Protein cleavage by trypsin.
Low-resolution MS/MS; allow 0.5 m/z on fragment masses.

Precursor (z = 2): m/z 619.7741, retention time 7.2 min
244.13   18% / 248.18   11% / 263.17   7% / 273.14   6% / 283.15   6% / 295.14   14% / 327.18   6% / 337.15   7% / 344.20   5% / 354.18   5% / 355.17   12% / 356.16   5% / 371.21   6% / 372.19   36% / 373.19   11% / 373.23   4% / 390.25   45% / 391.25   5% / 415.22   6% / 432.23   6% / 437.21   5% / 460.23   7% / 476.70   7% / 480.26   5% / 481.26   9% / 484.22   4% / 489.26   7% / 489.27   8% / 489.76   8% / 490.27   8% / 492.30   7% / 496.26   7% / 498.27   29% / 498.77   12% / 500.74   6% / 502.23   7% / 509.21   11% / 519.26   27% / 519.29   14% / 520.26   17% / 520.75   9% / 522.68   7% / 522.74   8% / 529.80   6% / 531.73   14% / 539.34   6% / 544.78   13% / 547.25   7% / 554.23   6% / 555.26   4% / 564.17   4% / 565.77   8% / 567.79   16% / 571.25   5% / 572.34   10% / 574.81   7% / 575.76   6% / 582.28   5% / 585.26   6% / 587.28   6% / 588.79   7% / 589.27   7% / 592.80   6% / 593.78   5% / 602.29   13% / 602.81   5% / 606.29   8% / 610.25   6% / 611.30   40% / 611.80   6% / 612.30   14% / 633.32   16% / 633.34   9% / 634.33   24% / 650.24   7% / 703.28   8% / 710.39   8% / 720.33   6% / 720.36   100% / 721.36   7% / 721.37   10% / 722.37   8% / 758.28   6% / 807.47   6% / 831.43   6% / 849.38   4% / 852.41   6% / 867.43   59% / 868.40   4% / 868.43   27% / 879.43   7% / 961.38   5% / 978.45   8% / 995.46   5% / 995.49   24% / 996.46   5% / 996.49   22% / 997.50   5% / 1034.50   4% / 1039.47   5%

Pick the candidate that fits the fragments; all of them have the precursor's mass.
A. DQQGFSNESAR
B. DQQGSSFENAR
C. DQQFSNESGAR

C (DQQFSNESGAR). Count of matched b and y ions: 6 for A, 8 for B and 11 for C.

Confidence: high, 99%
Assignments:
y4: 390.25
y6: 633.32
y7: 720.36
y8: 867.43
y9: 995.49
y9 2+: 498.27
b2: 244.13
b3: 372.19
b5: 606.29
y9-NH3: 978.45
b3-H2O: 354.18
b3-NH3: 355.17
b5-NH3: 589.27
b7-H2O: 831.43
a3: 344.20
b4 or y5: 519.26
y4 13C: 391.25
y7 13C: 721.36
y8 13C: 868.40
y9 13C: 996.46